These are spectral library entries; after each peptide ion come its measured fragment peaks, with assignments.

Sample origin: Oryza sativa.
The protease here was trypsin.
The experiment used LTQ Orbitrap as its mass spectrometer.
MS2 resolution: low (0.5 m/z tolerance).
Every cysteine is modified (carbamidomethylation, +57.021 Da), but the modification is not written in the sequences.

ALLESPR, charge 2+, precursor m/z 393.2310
1) 120.04 <2>
2) 148.97 <2>
3) 150.21 <1>
4) 157.10 <11> (a2 or y1-H2O)
5) 184.99 <22> (b2)
6) 243.01 <2>
7) 253.29 <4>
8) 258.00 <2>
9) 259.11 <1>
10) 272.32 <3> (y2)
11) 276.04 <4>
12) 279.15 <1>
13) 285.80 <2>
14) 292.27 <2>
15) 298.00 <8> (b3)
16) 301.20 <23> (y5²⁺)
17) 301.99 <2>
18) 304.19 <1>
19) 306.20 <1>
20) 310.70 <1>
21) 324.39 <2>
22) 357.61 <5>
23) 358.63 <3>
24) 359.25 <16> (y3)
25) 360.43 <3> (y3+i)
26) 374.41 <5>
27) 375.27 <3>
28) 377.40 <1>
29) 381.41 <1>
30) 383.42 <5>
31) 384.33 <19> (prec-H2O²⁺)
32) 386.66 <1>
33) 427.27 <8> (b4)
34) 448.17 <4>
35) 456.34 <2>
36) 465.98 <3>
37) 470.46 <1>
38) 475.24 <5>
39) 475.98 <3>
40) 488.31 <40> (y4)
41) 499.36 <5>
42) 500.50 <1>
43) 509.23 <6>
44) 510.30 <2>
45) 514.36 <2>
46) 532.64 <1>
47) 583.37 <2>
48) 601.35 <100> (y5)
49) 609.34 <1>
50) 611.42 <1>
51) 617.46 <1>
Est. probability: 0.99

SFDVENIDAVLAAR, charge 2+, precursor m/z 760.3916
1) 281.25 <8>
2) 317.09 <11> (y3)
3) 430.40 <52> (y4)
4) 433.12 <8>
5) 449.24 <10> (b4)
6) 460.98 <8>
7) 529.38 <8> (y5)
8) 541.31 <11>
9) 560.27 <18> (b5-H2O)
10) 586.93 <13>
11) 600.50 <38> (y6)
12) 625.38 <8>
13) 628.11 <11>
14) 639.63 <7>
15) 647.30 <9>
16) 652.24 <8>
17) 658.80 <15>
18) 674.45 <10> (b6-H2O)
19) 699.91 <9>
20) 715.29 <100> (y7)
21) 716.08 <12>
22) 721.81 <14>
23) 732.40 <12>
24) 741.88 <14>
25) 742.86 <8>
26) 750.90 <18>
27) 751.54 <8> (prec-H2O²⁺)
28) 769.81 <24>
29) 787.54 <13>
30) 788.34 <17> (b7-NH3)
31) 792.62 <11>
32) 805.30 <30> (b7)
33) 828.58 <13> (y8)
34) 842.84 <11>
35) 856.05 <8>
36) 902.01 <11>
37) 911.71 <9>
38) 920.28 <8> (b8)
39) 924.81 <17>
40) 942.55 <12> (y9)
41) 973.22 <8> (b9-H2O)
42) 1010.36 <9>
43) 1046.72 <10>
44) 1071.59 <34> (y10)
45) 1090.07 <45>
46) 1185.30 <19>
47) 1203.14 <8>
48) 1226.78 <8>
49) 1257.10 <8>
50) 1257.72 <10> (b12-NH3)
51) 1285.49 <8> (y12)
Est. probability: 0.99

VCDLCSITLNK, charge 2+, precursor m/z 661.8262
1) 243.05 <5>
2) 260.06 <14> (b2)
3) 261.21 <10>
4) 374.34 <9> (y3)
5) 375.21 <15> (b3)
6) 388.88 <5>
7) 397.15 <3>
8) 398.10 <3>
9) 458.30 <3>
10) 460.14 <12> (a4)
11) 475.30 <44> (y4)
12) 488.07 <15> (b4)
13) 511.26 <3>
14) 557.04 <6>
15) 568.51 <3>
16) 571.13 <3> (y5-NH3)
17) 580.72 <2>
18) 587.84 <4>
19) 588.49 <8> (y5)
20) 603.44 <4>
21) 607.22 <3>
22) 612.22 <25> (y10²⁺)
23) 626.31 <4>
24) 630.11 <4> (b5-H2O)
25) 643.53 <7>
26) 644.63 <5>
27) 648.09 <14> (b5)
28) 648.89 <4>
29) 652.12 <4>
30) 653.03 <9> (prec-H2O²⁺)
31) 669.97 <3>
32) 675.32 <19> (y6)
33) 713.69 <5>
34) 735.16 <5> (b6)
35) 739.12 <3>
36) 749.13 <6>
37) 806.29 <4>
38) 812.74 <4>
39) 813.56 <5>
40) 818.03 <2>
41) 830.12 <13> (b7-H2O)
42) 835.24 <53> (y7)
43) 848.06 <32> (b7)
44) 905.07 <3>
45) 913.14 <6>
46) 920.36 <3>
47) 924.43 <2>
48) 930.82 <4>
49) 931.50 <4>
50) 948.35 <27> (y8)
51) 949.34 <3>
52) 1026.29 <5>
53) 1034.87 <3>
54) 1044.00 <8>
55) 1044.90 <3>
56) 1062.10 <13> (b9)
57) 1063.30 <100> (y9)
58) 1106.33 <7>
59) 1107.41 <3>
60) 1158.30 <2> (b10-H2O)
61) 1175.71 <5>
62) 1176.41 <7> (b10)
63) 1177.30 <6> (b10+i)
64) 1223.17 <3>
Est. probability: 0.99

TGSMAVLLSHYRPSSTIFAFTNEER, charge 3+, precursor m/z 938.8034
1) 529.36 <6>
2) 615.32 <3>
3) 624.10 <5>
4) 625.55 <3>
5) 642.42 <4>
6) 648.39 <3> (y5)
7) 660.39 <9> (b7)
8) 672.70 <4>
9) 696.48 <4>
10) 711.47 <5>
11) 716.38 <3>
12) 727.97 <3>
13) 737.36 <3>
14) 755.41 <7> (b8-H2O)
15) 795.39 <9> (y6)
16) 813.48 <3>
17) 814.56 <4>
18) 822.52 <3>
19) 828.04 <17> (y14²⁺)
20) 841.94 <3>
21) 856.97 <4>
22) 866.29 <10> (y7)
23) 880.20 <4>
24) 883.71 <5>
25) 886.46 <3>
26) 887.69 <3>
27) 892.65 <9> (b17-H2O²⁺)
28) 896.73 <3>
29) 901.75 <4>
30) 909.77 <44> (y15²⁺)
31) 919.98 <3>
32) 924.93 <5>
33) 926.93 <20>
34) 969.16 <5>
35) 975.78 <3>
36) 978.18 <35> (y16²⁺)
37) 979.56 <4>
38) 1010.62 <6> (b19²⁺)
39) 1012.57 <7>
40) 1013.35 <6>
41) 1014.13 <4>
42) 1021.50 <35> (y17²⁺)
43) 1022.12 <49>
44) 1023.62 <4>
45) 1068.88 <3>
46) 1069.81 <3>
47) 1078.11 <46> (y18²⁺)
48) 1078.82 <23>
49) 1134.87 <100> (y19²⁺ or b21²⁺)
50) 1135.76 <5>
51) 1160.37 <6> (b11)
52) 1174.89 <5>
53) 1184.36 <60> (y20²⁺)
54) 1185.07 <10>
55) 1211.20 <4>
56) 1219.60 <13> (y21²⁺)
57) 1220.42 <9>
58) 1256.35 <10> (b23²⁺)
59) 1257.14 <8>
60) 1285.55 <3>
61) 1320.84 <18> (b24²⁺)
62) 1498.82 <6> (y13)
63) 1499.73 <4> (y13+i)
64) 1781.58 <3>
Est. probability: 0.99

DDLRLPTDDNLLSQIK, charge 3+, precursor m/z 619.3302
1) 272.18 <9>
2) 383.32 <6>
3) 385.13 <7>
4) 388.15 <6> (y3)
5) 406.19 <5> (b7²⁺)
6) 475.27 <68> (y4)
7) 476.30 <14> (y4+i)
8) 488.58 <9>
9) 500.45 <9>
10) 519.70 <8>
11) 526.46 <9>
12) 537.11 <8>
13) 563.83 <16>
14) 564.80 <6>
15) 569.22 <13> (b10-H2O²⁺)
16) 569.91 <16>
17) 578.03 <15> (b10²⁺)
18) 582.93 <10>
19) 583.78 <23>
20) 588.28 <100> (y5)
21) 589.33 <19> (y5+i)
22) 595.21 <7> (b5-H2O)
23) 601.28 <17>
24) 602.06 <12>
25) 607.79 <87>
26) 626.01 <10> (b11-H2O²⁺)
27) 634.75 <72> (b11²⁺)
28) 635.45 <30>
29) 640.65 <10>
30) 645.36 <7>
31) 654.01 <5>
32) 668.76 <5>
33) 673.99 <13>
34) 676.98 <7>
35) 678.14 <5>
36) 679.09 <11> (y12²⁺)
37) 681.28 <8>
38) 682.59 <42>
39) 691.22 <47> (b12²⁺)
40) 691.84 <18>
41) 701.22 <12> (y6)
42) 702.37 <10>
43) 705.22 <8>
44) 706.00 <5>
45) 726.24 <5>
46) 732.51 <9>
47) 734.86 <17> (b13²⁺)
48) 757.08 <20> (y13²⁺)
49) 790.19 <7>
50) 798.82 <7> (b14²⁺)
51) 804.69 <8>
52) 811.55 <6> (b7)
53) 813.38 <18> (y14²⁺)
54) 814.03 <6>
55) 815.14 <7>
56) 830.27 <6>
57) 845.41 <14>
58) 846.40 <26> (b15-H2O²⁺)
59) 847.10 <12>
60) 855.51 <93> (b15²⁺)
61) 872.08 <7>
62) 926.25 <6> (b8)
63) 1016.32 <6>
64) 1155.52 <8> (b10)
Est. probability: 0.99

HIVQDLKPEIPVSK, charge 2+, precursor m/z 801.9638
1) 251.12 <17> (b2)
2) 332.23 <25> (b3-H2O)
3) 343.30 <4>
4) 350.40 <5>
5) 412.38 <5>
6) 430.32 <53> (y4)
7) 431.43 <5> (y4+i)
8) 468.32 <4>
9) 478.30 <7> (b4)
10) 543.38 <17> (y5)
11) 575.43 <4>
12) 593.30 <29> (b5)
13) 594.27 <7> (b5+i)
14) 671.52 <5>
15) 676.86 <31> (y12²⁺)
16) 677.51 <9>
17) 678.50 <9> (a6)
18) 685.66 <19> (b12²⁺)
19) 688.47 <7> (b6-H2O)
20) 689.28 <4>
21) 703.39 <5>
22) 706.35 <45> (b6)
23) 707.40 <11> (b6+i)
24) 729.10 <14> (b13²⁺)
25) 733.46 <16> (y13²⁺)
26) 734.12 <10>
27) 737.93 <12>
28) 751.47 <5> (y7-H2O)
29) 769.43 <83> (y7)
30) 770.47 <21> (y7+i)
31) 783.67 <6>
32) 784.48 <8>
33) 792.16 <5>
34) 834.52 <37> (b7)
35) 835.58 <9> (b7+i)
36) 879.58 <4> (y8-H2O)
37) 897.55 <26> (y8)
38) 898.57 <9> (y8+i)
39) 899.46 <14>
40) 900.59 <8>
41) 908.59 <4>
42) 909.56 <4>
43) 923.40 <5>
44) 924.58 <4>
45) 954.57 <4>
46) 1010.54 <41> (y9)
47) 1011.52 <13> (y9+i)
48) 1041.54 <5>
49) 1045.46 <5>
50) 1060.47 <19> (b9)
51) 1061.59 <8> (b9+i)
52) 1125.61 <22> (y10)
53) 1126.68 <8> (y10+i)
54) 1173.65 <100> (b10)
55) 1174.64 <31> (b10+i)
56) 1235.89 <6>
57) 1236.68 <11> (y11-NH3)
58) 1237.55 <4> (y11-NH3+i)
59) 1253.59 <15> (y11)
60) 1254.68 <5> (y11+i)
61) 1334.43 <5>
62) 1352.63 <70> (y12)
63) 1353.75 <24> (y12+i)
64) 1369.71 <10> (b12)
Est. probability: 0.99